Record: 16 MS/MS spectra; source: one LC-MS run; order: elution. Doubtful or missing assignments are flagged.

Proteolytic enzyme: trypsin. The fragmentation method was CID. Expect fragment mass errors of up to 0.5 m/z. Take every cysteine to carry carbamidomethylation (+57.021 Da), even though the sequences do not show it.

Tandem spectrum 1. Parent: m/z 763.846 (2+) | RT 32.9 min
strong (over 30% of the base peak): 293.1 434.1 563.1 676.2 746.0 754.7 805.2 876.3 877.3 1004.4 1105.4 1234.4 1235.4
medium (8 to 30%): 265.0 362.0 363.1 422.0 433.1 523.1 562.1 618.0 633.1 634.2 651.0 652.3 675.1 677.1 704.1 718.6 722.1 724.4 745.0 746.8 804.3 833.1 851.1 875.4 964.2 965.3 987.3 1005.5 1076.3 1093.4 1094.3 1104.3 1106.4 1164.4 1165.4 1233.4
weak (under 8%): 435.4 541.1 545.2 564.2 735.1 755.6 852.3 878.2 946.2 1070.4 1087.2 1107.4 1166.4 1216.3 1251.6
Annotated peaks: 434.1 -> y4; 563.1 -> y5 +E; 676.2 -> y6 +L; 805.2 -> y7 +E; 876.3 -> y8 +A; 1004.4 -> y9 +Q; 1105.4 -> y10 +T; 1234.4 -> y11 +E; 293.1 -> b2 +YE; 422.0 -> b3 +E; 523.1 -> b4 +T; 651.0 -> b5 +Q; 722.1 -> b6 +A; 851.1 -> b7 +E; 964.2 -> b8 +L; 1093.4 -> b9 +E; 1164.4 -> b10 +A; 545.2 -> y5-H2O; 987.3 -> y9-NH3; 1087.2 -> y10-H2O; 1216.3 -> y11-H2O; 633.1 -> b5-H2O; 704.1 -> b6-H2O; 833.1 -> b7-H2O; 946.2 -> b8-H2O; 1076.3 -> b9-NH3; 1233.4 -> b11-H2O; 265.0 -> a2; 754.7 -> prec-H2O^2; 564.2 -> y5 isotope; 677.1 -> y6 isotope; 852.3 -> b7 isotope; 877.3 -> y8 isotope; 1005.5 -> y9 isotope; 1094.3 -> b9 isotope; 1106.4 -> y10 isotope; 1165.4 -> b10 isotope; 1235.4 -> y11 isotope
Best hit: YEETQAELEASQ[+0.9840]K (confidence 98%)

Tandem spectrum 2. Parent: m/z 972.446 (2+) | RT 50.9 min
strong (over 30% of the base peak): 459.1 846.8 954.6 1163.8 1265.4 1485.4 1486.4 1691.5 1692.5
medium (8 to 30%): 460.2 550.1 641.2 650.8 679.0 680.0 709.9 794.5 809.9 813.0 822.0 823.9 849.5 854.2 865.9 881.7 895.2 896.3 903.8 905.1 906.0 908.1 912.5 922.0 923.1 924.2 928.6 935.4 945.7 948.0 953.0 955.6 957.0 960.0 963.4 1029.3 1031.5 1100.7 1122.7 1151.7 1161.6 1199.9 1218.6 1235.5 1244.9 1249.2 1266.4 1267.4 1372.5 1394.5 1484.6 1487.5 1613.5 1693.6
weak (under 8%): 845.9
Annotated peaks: 459.1 -> y5; 895.2 -> y9; 1265.4 -> y12 +PWS; 1394.5 -> y13 +Q[+0.9840]; 1691.5 -> y16 +PSL; 846.8 -> y16^2; 903.8 -> y17^2 +D; 550.1 -> b5; 679.0 -> b6 +Q[+0.9840]; 1485.4 -> b13; 963.4 -> prec-H2O^2; 460.2 -> y5 isotope; 680.0 -> b6 isotope; 1266.4 -> y12 isotope; 1486.4 -> b13 isotope; 1692.5 -> y16 isotope
Best hit: HDPSLQ[+0.9840]PWSASYDPGSAK (confidence 55%)

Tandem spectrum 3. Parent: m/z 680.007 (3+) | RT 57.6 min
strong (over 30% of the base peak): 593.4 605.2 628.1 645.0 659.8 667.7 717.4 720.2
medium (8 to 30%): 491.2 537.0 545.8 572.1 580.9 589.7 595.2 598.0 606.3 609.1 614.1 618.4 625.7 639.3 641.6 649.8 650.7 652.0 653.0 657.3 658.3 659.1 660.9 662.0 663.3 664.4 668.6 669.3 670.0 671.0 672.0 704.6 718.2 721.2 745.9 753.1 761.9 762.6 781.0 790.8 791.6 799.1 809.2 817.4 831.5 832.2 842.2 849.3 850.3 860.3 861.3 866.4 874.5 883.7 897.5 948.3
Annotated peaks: 491.2 -> y5; 605.2 -> y7 +GG; 720.2 -> y8 +N[+0.9840]; 849.3 -> y9 +E; 948.3 -> y10 +V; 589.7 -> y12^2 +TE; 639.3 -> y13^2 +V; 860.3 -> b8; 545.8 -> b10^2 +TE; 595.2 -> b11^2 +V; 659.8 -> b12^2 +E; 717.4 -> b13^2 +N[+0.9840]; 745.9 -> b14^2 +G; 874.5 -> b17^2 +GSL; 606.3 -> y7 isotope; 721.2 -> y8 isotope; 850.3 -> y9 isotope; 861.3 -> b8 isotope
Best hit: Q[+0.9840]KGADFLVTEVEN[+0.9840]GGSLGSK (confidence 90%)

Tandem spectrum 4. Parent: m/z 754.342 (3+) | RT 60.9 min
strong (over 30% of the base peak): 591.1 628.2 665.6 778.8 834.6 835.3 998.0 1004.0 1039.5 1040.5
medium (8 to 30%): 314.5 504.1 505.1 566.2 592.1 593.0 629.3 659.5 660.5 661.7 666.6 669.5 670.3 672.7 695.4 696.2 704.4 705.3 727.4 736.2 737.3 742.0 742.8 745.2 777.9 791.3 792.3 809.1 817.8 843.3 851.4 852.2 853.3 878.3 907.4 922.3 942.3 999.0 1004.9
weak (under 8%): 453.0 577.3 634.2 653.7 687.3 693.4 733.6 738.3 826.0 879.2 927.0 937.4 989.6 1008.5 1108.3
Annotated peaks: 851.4 -> y7; 922.3 -> y8 +A; 878.3 -> y14^2; 834.6 -> b14^2; 998.0 -> b17-H2O^2; 942.3 -> b16^2 or y15-H2O^2
Best hit: SVTAFFTWLREAEEESEDN at M+1 (confidence 35%)

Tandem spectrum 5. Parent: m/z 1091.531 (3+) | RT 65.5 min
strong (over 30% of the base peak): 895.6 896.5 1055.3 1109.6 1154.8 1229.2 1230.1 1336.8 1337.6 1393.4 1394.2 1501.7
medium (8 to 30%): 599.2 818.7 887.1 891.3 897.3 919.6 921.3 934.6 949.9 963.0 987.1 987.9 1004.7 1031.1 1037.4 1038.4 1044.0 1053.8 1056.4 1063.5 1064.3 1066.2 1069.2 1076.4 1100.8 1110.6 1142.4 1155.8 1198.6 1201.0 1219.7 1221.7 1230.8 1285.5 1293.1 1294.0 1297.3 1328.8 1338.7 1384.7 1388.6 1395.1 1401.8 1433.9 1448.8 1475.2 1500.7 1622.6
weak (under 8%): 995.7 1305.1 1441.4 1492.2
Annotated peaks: 895.6 -> y16^2; 1037.4 -> y19^2 +VAI; 1201.0 -> y22^2 +DLV; 1294.0 -> y24^2 +Q[+0.9840]G; 1337.6 -> y25^2 +S; 1501.7 -> y28^2 +SQL; 599.2 -> b6; 934.6 -> b19^2; 1388.6 -> y12-NH3; 995.7 -> y28-H2O^3
Best hit: AAQSQLSQ[+0.9840]GDLVVAIDGVNTDTM[+15.9949]THLEAQN[+0.9840]K (confidence 25%) / AAQSQLSQGDLVVAIDGVNTDTM[+15.9949]THLEAQ[+0.9840]NK at M+1 (confidence 20%) / AAQSQLSQ[+0.9840]GDLVVAIDGVNTDTM[+15.9949]THLEAQ[+0.9840]NK (confidence 15%) / AAQSQLSQ[+0.9840]GDLVVAIDGVN[+0.9840]TDTM[+15.9949]THLEAQNK (confidence 5%)

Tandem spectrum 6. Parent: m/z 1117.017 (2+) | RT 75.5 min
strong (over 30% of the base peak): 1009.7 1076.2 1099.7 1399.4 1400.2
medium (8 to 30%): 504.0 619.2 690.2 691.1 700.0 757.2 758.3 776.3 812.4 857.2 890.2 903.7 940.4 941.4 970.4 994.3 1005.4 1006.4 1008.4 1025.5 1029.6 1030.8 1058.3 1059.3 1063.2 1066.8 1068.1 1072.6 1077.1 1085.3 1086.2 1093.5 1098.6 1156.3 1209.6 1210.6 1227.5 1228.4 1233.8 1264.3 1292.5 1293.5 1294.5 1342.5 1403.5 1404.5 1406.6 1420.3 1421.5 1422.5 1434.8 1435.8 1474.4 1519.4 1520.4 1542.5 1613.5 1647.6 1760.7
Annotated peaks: 504.0 -> y4; 619.2 -> y5 +D; 690.2 -> y6 +A; 890.2 -> y8 +SL; 1005.4 -> y9 +D; 1076.2 -> y10 +A; 1292.5 -> y12 +SE; 1420.3 -> y13 +Q; 1519.4 -> y14 +V; 1647.6 -> y15 +Q; 1760.7 -> y16 +L; 812.4 -> b7; 940.4 -> b8 +Q; 1156.3 -> b10 +SE; 1227.5 -> b11 +A; 1342.5 -> b12 +D; 1542.5 -> b14 +SL; 1613.5 -> b15 +A; 1058.3 -> y10-H2O; 691.1 -> y6 isotope; 1059.3 -> y10-H2O isotope; 1077.1 -> y10 isotope; 1228.4 -> b11 isotope; 1293.5 -> y12 isotope; 1421.5 -> y13 isotope; 1520.4 -> y14 isotope
Best hit: N[+0.9840]DLQLQVQSEADSLADAEER at M+1 (confidence 90%)

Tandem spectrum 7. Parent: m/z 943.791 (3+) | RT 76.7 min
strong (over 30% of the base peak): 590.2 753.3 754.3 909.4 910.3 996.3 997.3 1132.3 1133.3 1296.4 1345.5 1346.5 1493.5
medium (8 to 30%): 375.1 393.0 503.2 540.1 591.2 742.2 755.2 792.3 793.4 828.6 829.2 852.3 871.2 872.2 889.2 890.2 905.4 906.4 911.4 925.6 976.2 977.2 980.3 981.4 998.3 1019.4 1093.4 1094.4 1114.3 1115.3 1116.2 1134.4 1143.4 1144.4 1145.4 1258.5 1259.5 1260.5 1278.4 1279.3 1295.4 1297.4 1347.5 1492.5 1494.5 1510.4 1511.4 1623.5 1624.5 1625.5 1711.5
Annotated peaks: -
Best hit: no confident match

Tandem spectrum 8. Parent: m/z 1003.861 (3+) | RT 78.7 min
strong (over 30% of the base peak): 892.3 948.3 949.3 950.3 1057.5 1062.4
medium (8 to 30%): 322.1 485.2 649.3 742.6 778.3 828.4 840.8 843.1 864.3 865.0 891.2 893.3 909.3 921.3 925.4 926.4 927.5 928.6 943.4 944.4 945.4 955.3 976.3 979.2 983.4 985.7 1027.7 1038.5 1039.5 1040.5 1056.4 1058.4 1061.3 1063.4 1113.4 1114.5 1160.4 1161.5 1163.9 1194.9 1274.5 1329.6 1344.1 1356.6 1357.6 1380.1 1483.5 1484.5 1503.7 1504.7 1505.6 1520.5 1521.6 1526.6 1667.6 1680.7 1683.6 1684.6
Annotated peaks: -
Best hit: no confident match

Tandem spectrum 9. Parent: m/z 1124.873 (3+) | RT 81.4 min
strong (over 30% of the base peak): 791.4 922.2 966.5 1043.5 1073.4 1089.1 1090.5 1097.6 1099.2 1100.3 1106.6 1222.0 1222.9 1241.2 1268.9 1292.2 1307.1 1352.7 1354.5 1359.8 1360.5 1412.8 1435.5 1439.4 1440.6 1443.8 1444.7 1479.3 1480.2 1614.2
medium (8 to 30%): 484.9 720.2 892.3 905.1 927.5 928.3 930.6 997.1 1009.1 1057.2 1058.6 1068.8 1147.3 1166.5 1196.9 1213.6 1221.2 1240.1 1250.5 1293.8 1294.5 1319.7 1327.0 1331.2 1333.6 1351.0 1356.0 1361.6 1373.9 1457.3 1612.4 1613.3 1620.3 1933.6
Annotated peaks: 922.2 -> y9; 1213.6 -> b12; 1268.9 -> b27^2; 1319.7 -> b28^2 +T
Best hit: SISIPGQDSSLQLTCKGGGTSSGGSSSTNSLTGSR at M+1 (confidence 35%) / MAAPSPSGGGGSGGGGGTPGPIGPPASGHPAVSSMQGKR at M+2 (confidence 25%) / QKHTEVLFCYEQFDELTM[+15.9949]LHLREFDK (confidence 10%)
More than one sequence is compatible with the scan.

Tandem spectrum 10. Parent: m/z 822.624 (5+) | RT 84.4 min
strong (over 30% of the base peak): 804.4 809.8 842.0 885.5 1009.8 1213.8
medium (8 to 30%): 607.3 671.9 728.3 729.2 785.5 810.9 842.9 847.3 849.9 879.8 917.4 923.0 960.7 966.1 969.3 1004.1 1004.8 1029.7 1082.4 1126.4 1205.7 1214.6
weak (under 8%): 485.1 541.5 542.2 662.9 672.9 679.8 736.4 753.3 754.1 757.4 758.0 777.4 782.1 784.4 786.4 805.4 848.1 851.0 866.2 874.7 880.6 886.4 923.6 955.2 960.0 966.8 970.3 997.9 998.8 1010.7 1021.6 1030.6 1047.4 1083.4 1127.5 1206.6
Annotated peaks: 1029.7 -> y17^2; 1213.8 -> y21^2; 809.8 -> y21^3; 847.3 -> y22^3 +L; 885.5 -> y23^3 +N; 923.0 -> y24^3 +L; 966.1 -> y25^3 +E; 1009.8 -> y26^3 +M; 1082.4 -> b10; 607.3 -> b11^2 +M; 671.9 -> b12^2 +E; 785.5 -> b14^2 +LN; 842.0 -> b15^2 +L; 728.3 -> b13^2 or y6-NH3; 969.3 -> b9 or b18^2; 1083.4 -> b10 isotope
Best hit: HLEGMSDQAIMELNLPTGIPIVYELDQNLKPTKPM[+15.9949]R at M+1 (confidence 50%) / HLEGMSDQAIMELNLPTGIPIVYELDQN[+0.9840]LKPTKPM[+15.9949]R (confidence 5%) / HLEGMSDQAIM[+15.9949]ELN[+0.9840]LPTGIPIVYELDQNLKPTKPMR (confidence 5%)

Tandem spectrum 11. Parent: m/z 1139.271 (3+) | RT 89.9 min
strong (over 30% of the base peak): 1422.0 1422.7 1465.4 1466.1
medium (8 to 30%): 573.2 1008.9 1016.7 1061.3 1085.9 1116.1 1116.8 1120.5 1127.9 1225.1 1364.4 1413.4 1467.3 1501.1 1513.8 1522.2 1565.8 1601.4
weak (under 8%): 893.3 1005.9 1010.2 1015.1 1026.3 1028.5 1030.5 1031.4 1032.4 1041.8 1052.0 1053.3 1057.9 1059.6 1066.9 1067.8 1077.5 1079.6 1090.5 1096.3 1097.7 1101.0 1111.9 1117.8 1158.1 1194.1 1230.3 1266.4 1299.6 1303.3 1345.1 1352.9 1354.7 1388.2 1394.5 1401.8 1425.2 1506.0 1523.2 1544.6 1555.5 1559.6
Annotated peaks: 1077.5 -> y10; 1158.1 -> y21^2; 1422.0 -> y26^2; 1465.4 -> y27^2 +S; 1522.2 -> y28^2 +L; 1565.8 -> y29^2 +S; 573.2 -> b6; 1364.4 -> y25-H2O^2; 1225.1 -> b23-H2O^2
Best hit: TLASLSPETSLFIIASKTFTTQETITNAETAK at M+1 (confidence 55%) / TLASLSPETSLFIIASKTFTTQ[+0.9840]ETITNAETAK (confidence 20%)
Deamidation and a 13C precursor both add about 1 Da.

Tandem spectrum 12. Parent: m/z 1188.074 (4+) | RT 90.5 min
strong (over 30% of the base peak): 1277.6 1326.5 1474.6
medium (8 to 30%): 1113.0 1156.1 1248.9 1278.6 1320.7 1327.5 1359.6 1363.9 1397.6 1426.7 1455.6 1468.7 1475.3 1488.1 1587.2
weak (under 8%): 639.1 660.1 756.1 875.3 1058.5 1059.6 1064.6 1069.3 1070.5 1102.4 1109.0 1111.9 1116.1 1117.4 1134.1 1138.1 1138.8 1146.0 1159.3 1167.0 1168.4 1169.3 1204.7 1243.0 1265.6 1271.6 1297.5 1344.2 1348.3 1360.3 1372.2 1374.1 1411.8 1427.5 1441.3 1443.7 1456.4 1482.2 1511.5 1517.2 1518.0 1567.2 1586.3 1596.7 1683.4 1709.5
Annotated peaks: 1069.3 -> y8; 1156.1 -> y9 +S; 1475.3 -> b12; 1113.0 -> b18^2; 1363.9 -> b22^2; 1360.3 -> b11-H2O; 1455.6 -> y12 or b24^2; 1070.5 -> y8 isotope
Best hit: TVKEFCQQEVEPMCKESDHIHIIALAQALSVSIQVEYM[+15.9949]DR at M+1 (confidence 20%) / TVKEFCQQEVEPMCKESDHIHIIALAQALSVSIQ[+0.9840]VEYM[+15.9949]DR (confidence 5%)
Deamidation and a 13C precursor both add about 1 Da.

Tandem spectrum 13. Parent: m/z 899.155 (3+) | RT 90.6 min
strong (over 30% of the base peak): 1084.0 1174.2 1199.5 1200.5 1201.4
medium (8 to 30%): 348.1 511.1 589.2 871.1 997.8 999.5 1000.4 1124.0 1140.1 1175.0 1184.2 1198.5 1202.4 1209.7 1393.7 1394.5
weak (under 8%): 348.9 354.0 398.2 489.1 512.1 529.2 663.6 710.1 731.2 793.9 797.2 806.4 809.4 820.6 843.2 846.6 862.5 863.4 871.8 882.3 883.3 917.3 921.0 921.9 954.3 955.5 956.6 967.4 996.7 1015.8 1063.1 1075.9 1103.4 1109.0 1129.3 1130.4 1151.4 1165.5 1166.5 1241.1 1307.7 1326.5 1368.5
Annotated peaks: 348.1 -> y3 +SNK; 589.2 -> y5 +QI; 1199.5 -> y11; 921.0 -> y17^2; 1084.0 -> y20^2 +PLD; 1140.1 -> y21^2 +L; 529.2 -> b5; 955.5 -> b9; 1174.2 -> b22^2; 398.2 -> b4-H2O; 511.1 -> b5-H2O
Best hit: TNISLPLDTPAMLQAQINALQISNK at M+1 (confidence 55%) / TNISLPLDTPAMLQAQ[+0.9840]INALQISNK (confidence 20%) / TNISLPLDTPAMLQAQIN[+0.9840]ALQISNK (confidence 10%) / TNISLPLDTPAMLQ[+0.9840]AQINALQISNK (confidence 5%)

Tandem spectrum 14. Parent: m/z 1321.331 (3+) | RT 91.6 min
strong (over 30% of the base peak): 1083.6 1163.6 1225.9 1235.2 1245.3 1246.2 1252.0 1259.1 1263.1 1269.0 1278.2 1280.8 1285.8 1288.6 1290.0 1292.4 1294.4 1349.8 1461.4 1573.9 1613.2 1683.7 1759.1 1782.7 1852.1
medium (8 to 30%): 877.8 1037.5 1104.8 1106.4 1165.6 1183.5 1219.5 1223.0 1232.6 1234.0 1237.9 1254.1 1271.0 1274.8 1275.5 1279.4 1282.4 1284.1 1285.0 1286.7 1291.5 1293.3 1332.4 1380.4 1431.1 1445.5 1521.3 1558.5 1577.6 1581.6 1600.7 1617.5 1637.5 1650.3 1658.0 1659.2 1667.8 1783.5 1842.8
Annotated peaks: 1037.5 -> y9; 1165.6 -> y10 +Q; 1683.7 -> b15; 1163.6 -> b21^2; 1291.5 -> b23^2 +QQ
Best hit: MLVVLLQGTRENDDVVSEDLVQQDVQDLYEAGELK at M+1 (confidence 50%)

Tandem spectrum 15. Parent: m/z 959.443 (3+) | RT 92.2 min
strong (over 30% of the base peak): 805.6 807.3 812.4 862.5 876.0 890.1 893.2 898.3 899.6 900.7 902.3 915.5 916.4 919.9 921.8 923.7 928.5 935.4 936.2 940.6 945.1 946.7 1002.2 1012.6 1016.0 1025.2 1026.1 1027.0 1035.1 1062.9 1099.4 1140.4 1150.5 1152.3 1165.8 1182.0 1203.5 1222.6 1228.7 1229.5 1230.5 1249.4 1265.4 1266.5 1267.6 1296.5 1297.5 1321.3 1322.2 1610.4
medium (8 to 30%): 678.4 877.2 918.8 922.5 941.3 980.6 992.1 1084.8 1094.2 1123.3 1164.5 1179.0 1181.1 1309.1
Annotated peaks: 678.4 -> y6; 807.3 -> y7 +Q[+0.9840]; 1296.5 -> y11; 1610.4 -> y13 +WQ; 805.6 -> y13^2; 862.5 -> y14^2 +I; 1203.5 -> y19^2; 1152.3 -> b9; 1265.4 -> b10 +I; 1099.4 -> b17^2; 1228.7 -> b19^2 +EE; 1321.3 -> b21^2 +GE; 1035.1 -> y9 or b16^2; 1164.5 -> b18^2 or y10-H2O; 1266.5 -> b10 isotope; 1297.5 -> y11 isotope
Best hit: IMKPQDFEYIWQNFVEQ[+0.9840]EEGESK at M+1 (confidence 85%)

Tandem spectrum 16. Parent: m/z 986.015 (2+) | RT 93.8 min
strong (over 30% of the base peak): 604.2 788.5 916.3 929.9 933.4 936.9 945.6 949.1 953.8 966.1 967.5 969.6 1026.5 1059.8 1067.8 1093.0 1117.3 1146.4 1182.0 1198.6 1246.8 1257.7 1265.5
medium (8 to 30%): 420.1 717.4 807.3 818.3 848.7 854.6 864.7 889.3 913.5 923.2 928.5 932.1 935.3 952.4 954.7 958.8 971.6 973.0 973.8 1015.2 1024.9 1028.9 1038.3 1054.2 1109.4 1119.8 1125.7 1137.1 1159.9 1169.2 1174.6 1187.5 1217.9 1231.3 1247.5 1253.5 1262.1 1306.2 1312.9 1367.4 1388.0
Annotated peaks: 420.1 -> y4; 604.2 -> y6 +LA; 717.4 -> y7 +I; 788.5 -> y8 +A; 916.3 -> y9 +Q; 1253.5 -> b11; 923.2 -> b8-H2O
Best hit: FTFELSESLQAILASSAR at M+1 (confidence 25%)